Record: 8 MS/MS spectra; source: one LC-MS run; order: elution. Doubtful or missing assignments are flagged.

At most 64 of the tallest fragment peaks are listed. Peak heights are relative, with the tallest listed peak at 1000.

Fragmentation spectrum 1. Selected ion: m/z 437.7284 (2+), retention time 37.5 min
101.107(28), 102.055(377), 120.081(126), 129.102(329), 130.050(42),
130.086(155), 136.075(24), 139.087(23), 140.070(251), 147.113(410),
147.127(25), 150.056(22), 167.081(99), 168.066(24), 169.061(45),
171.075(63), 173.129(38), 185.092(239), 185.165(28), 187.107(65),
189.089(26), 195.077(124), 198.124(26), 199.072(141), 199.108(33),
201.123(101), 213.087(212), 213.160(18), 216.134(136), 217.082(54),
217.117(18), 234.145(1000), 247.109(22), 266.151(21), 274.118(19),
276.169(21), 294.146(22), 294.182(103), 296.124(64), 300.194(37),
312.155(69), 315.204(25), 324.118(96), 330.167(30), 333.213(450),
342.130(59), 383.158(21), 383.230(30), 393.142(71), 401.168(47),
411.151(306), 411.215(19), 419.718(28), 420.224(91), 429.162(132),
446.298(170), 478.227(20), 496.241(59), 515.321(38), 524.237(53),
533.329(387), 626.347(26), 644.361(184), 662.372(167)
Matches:
  ET(-h2o)ESLVSK 60%
  E(-h2o)TESLVSK 30%
Taxon: Saccharomyces cerevisiae
Interpreted peaks (best match): 101.107 is K immonium | 102.055 is a1 | 129.102 is y1-H2O | 130.086 is y1-NH3 | 147.113 is y1 | 173.129 is internal SL-CO | 185.092 is a2 | 185.165 is internal LV-CO | 187.107 is internal VS | 189.089 is internal ES-CO | 195.077 is b2-H2O | 199.072 is internal ES-H2O | 201.123 is internal SL | 213.087 is b2 | 213.160 is internal LV | 216.134 is y2-H2O | 217.082 is internal ES | 217.117 is y2-NH3 | 234.145 is y2 | 300.194 is internal SLV | 312.155 is internal ESL-H2O | 315.204 is y3-H2O | 324.118 is b3-H2O | 330.167 is internal ESL | 333.213 is y3 | 342.130 is b3 | 401.168 is a4 | 411.151 is b4-H2O | 429.162 is b4 | 446.298 is y4 | 515.321 is y5-H2O | 524.237 is b5-H2O | 533.329 is y5 | 644.361 is y6-H2O | 662.372 is y6

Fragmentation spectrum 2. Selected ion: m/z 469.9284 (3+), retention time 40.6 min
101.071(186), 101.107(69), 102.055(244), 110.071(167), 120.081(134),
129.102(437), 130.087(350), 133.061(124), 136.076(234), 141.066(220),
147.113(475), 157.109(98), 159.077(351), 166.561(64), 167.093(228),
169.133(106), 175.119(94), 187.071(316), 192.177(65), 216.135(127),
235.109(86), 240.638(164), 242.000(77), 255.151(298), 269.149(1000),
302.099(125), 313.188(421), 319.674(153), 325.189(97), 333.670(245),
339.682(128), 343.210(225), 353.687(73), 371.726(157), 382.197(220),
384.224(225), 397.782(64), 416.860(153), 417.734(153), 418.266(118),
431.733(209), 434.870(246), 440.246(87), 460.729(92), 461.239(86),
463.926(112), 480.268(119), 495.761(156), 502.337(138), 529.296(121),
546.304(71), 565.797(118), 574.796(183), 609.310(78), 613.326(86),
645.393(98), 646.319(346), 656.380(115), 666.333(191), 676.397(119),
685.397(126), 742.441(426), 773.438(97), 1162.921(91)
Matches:
  RSVHE(cam)PVQTGLK 65%
  RSVH(cam)EPVQTGLK 10%
Interpreted peaks (best match): 101.071 is Q immonium | 101.107 is K immonium | 110.071 is H immonium | 129.102 is y1-H2O | 130.087 is y1-NH3 | 147.113 is y1 | 240.638 is b4++ | 325.189 is internal PVQ | 333.670 is b5++ | 343.210 is b3 | 371.726 is y7++ | 382.197 is b6++ | 418.266 is y4 | 431.733 is b7++ | 463.926 is precursor-H2O+++ | 480.268 is b4 | 495.761 is b8++ | 529.296 is y5-NH3 | 574.796 is b10++ | 645.393 is y6 | 666.333 is b5 | 742.441 is y7

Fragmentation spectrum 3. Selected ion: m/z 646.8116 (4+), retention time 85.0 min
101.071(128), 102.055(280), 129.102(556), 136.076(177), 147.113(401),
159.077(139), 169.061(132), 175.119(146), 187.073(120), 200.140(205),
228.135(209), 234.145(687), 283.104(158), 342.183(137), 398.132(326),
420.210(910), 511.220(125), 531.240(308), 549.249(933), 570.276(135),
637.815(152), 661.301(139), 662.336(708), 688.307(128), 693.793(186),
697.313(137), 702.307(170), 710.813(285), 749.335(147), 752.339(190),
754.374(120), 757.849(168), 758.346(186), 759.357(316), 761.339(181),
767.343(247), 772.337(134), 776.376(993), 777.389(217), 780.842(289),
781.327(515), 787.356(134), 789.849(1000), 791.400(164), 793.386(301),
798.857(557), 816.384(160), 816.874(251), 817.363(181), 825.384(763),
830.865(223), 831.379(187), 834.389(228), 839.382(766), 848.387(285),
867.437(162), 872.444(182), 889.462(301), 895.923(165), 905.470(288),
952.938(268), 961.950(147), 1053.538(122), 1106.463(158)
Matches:
  EGNDLYREM(ox)K(cam)ETGVINLEGESK 30%
  EGNDLYREM(ox)KE(cam)TGVINLEGESK 5%
Interpreted peaks (best match): 102.055 is a1 | 129.102 is y1-H2O | 136.076 is Y immonium | 147.113 is y1 | 159.077 is a2 | 169.061 is b2-H2O | 187.073 is b2 | 200.140 is internal IN-CO | 228.135 is internal IN | 234.145 is y2 | 283.104 is b3-H2O | 398.132 is b4-H2O | 420.210 is y4 | 511.220 is b5-H2O | 531.240 is y5-H2O | 549.249 is y5 | 662.336 is y6 | 710.813 is b11-H2O++ | 759.357 is y7-NH3 | 761.339 is b12-H2O++ | 776.376 is y7 | 789.849 is b13-H2O++ | 798.857 is b13++ | 839.382 is b14-H2O++ | 848.387 is b7 | 872.444 is y8-NH3 | 889.462 is y8 | 895.923 is b15-H2O++ | 952.938 is b16-H2O++ | 961.950 is b16++ | 1106.463 is b9-H2O

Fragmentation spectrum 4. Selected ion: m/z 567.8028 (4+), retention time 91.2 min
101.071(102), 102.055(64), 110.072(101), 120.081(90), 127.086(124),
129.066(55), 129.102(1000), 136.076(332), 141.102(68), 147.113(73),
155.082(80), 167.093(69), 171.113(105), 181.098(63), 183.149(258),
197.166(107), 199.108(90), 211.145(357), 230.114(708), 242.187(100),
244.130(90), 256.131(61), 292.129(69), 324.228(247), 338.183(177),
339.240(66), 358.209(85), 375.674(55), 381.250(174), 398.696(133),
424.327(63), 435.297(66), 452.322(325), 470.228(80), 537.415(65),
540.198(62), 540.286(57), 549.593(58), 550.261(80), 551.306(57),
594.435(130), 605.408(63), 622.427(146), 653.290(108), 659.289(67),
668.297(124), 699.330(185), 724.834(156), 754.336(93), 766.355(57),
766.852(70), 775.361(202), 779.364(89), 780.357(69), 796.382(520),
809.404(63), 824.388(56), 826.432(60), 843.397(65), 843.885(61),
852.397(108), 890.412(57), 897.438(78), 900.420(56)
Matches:
  KIPLLGPTLEDH(cam)TPPEDKPN 45%
  KIPLLGPTLED(cam)HTPPEDKPN 15%
  KIPLLGPTLE(cam)DHTPPEDKPN 15%
Interpreted peaks (best match): 102.055 is E immonium | 110.072 is H immonium | 127.086 is internal GP-CO | 155.082 is internal GP | 171.113 is internal LG | 181.098 is internal PT-H2O | 183.149 is internal IP-CO | 199.108 is internal PT | 211.145 is internal IP | 230.114 is y2 | 242.187 is b2 | 244.130 is internal DK | 256.131 is internal GPT | 324.228 is internal IPL | 339.240 is b3 | 358.209 is y3 | 381.250 is internal PLLG | 398.696 is y7++ | 424.327 is a4 | 435.297 is b4-NH3 | 452.322 is b4 | 470.228 is internal PEDK | 549.593 is y14+++ | 594.435 is a6 | 605.408 is b6-NH3 | 622.427 is b6 | 659.289 is y11-H2O++ | 668.297 is y11++ | 699.330 is y6 | 724.834 is y12++ | 766.355 is y13-H2O++ | 766.852 is y13-NH3++ | 775.361 is y13++ | 779.364 is y7-NH3 | 796.382 is y7 | 843.397 is y15-H2O++ | 843.885 is y15-NH3++ | 852.397 is y15++ | 897.438 is y8 | 900.420 is y16-NH3++

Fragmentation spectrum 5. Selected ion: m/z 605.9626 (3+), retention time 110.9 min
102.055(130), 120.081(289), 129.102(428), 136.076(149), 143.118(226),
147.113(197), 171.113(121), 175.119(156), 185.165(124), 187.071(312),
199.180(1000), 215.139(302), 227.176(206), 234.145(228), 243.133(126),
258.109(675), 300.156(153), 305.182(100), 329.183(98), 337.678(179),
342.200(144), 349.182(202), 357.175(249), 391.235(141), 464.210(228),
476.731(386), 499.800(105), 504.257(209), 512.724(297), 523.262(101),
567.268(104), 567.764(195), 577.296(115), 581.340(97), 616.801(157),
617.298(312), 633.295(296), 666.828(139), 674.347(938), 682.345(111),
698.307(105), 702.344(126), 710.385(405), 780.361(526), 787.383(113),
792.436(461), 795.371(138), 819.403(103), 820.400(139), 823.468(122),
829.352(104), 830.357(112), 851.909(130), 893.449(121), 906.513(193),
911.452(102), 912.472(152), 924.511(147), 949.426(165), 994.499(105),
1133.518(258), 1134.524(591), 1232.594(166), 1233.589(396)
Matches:
  LEGIDVFDTKPLDSSR and an aluminium ion in place of three protons (+23.958 Da), position not fixed by the fragments 90%
Taxon: Saccharomyces cerevisiae
Interpreted peaks: 102.055 is E immonium | 120.081 is F immonium | 175.119 is y1 | 215.139 is a2 | 243.133 is b2 | 300.156 is b3 | 337.678 is y6++ | 349.182 is y3 | 464.210 is y4 | 577.296 is y5 | 633.295 is b6-H2O | 674.347 is y6 | 780.361 is b7-H2O | 787.383 is y14++ | 851.909 is y15++

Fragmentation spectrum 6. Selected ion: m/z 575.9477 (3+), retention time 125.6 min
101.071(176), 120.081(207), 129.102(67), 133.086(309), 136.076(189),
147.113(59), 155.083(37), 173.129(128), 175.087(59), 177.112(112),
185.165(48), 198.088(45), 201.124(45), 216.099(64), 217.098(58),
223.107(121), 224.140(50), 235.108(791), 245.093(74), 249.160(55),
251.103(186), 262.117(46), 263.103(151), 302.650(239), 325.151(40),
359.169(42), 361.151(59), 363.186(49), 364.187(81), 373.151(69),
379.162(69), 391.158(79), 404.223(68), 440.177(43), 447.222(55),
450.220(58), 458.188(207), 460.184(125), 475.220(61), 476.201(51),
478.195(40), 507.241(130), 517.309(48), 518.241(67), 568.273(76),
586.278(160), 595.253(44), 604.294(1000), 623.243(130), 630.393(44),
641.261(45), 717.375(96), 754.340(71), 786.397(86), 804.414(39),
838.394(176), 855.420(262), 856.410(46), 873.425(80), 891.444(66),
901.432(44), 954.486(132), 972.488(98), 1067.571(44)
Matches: unassigned

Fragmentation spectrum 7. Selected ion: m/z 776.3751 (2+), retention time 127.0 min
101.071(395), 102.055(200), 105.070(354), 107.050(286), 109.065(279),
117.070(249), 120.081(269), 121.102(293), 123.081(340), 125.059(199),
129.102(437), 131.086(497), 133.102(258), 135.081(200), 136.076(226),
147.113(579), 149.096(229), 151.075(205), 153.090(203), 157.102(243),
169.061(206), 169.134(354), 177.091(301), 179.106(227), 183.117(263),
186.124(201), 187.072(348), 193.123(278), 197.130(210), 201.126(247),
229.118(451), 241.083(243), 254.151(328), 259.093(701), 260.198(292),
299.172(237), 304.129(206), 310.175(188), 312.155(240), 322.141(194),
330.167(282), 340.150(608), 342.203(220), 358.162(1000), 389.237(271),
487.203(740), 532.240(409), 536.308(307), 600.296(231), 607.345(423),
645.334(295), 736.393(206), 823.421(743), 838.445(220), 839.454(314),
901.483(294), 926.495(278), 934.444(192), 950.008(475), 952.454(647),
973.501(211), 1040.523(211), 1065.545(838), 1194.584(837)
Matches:
  (fo)-ETVELESEAFELK 90%
Calculated monoisotopic mass: 1550.7352 Da
Precursor error: +0.3 ppm
Intensity explained: 49%
Taxon: Saccharomyces cerevisiae
Order not fixed by the main ion series: E1-T2
Interpreted peaks: 102.055 is E immonium | 120.081 is F immonium | 129.102 is y1-H2O | 147.113 is y1 | 229.118 is internal VE | 241.083 is b2-H2O | 259.093 is b2 | 260.198 is y2 | 330.167 is a3 | 340.150 is b3-H2O | 342.203 is internal VEL | 358.162 is b3 | 389.237 is y3 | 487.203 is b4 | 536.308 is y4 | 600.296 is b5 | 607.345 is y5 | 736.393 is y6 | 823.421 is y7 | 934.444 is y8-H2O | 952.454 is y8 | 1065.545 is y9 | 1194.584 is y10

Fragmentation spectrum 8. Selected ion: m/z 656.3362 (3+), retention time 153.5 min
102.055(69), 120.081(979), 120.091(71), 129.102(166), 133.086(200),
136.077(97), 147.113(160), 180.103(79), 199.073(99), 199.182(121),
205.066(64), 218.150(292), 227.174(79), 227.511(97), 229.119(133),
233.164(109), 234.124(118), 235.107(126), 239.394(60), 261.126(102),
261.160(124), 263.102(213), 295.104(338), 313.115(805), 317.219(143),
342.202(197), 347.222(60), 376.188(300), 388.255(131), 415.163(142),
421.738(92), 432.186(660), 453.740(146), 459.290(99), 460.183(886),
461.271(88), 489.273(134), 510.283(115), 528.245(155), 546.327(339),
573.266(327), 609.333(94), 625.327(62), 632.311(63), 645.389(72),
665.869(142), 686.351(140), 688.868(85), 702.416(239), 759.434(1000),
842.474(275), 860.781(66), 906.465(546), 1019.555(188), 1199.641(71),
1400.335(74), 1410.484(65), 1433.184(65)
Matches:
  (pyro)-ESNFLIDFLM(ox)GGVSAAVAK 75%
Interpreted peaks: 102.055 is E immonium | 120.081 is F immonium | 129.102 is y1-H2O | 147.113 is y1 | 199.073 is b2 | 199.182 is internal LI-CO | 205.066 is internal M(ox)G | 218.150 is y2 | 227.174 is internal LI | 229.119 is internal ID | 233.164 is internal FL-CO | 235.107 is internal DF-CO | 261.126 is internal LM(ox) | 261.160 is internal FL | 263.102 is internal DF | 295.104 is b3-H2O | 313.115 is b3 | 317.219 is y3 | 342.202 is internal LID | 376.188 is internal IDF | 388.255 is y4 | 421.738 is y10-CH4SO++ | 432.186 is a4 | 453.740 is y10++ | 459.290 is y5 | 460.183 is b4 | 489.273 is internal FLID | 510.283 is y11++ | 546.327 is y6 | 573.266 is b5 | 645.389 is y7 | 686.351 is b6 | 688.868 is y14-H2O++ | 702.416 is y8 | 759.434 is y9 | 842.474 is y10-CH4SO | 906.465 is y10 | 1019.555 is y11

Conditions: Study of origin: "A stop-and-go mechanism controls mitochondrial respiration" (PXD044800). Sample source (organism): Saccharomyces cerevisiae. Sample details: material: mitochondria. Enzymatic digestion was performed using trypsin. Measurements were performed with Orbitrap Exploris 480 as the instrument.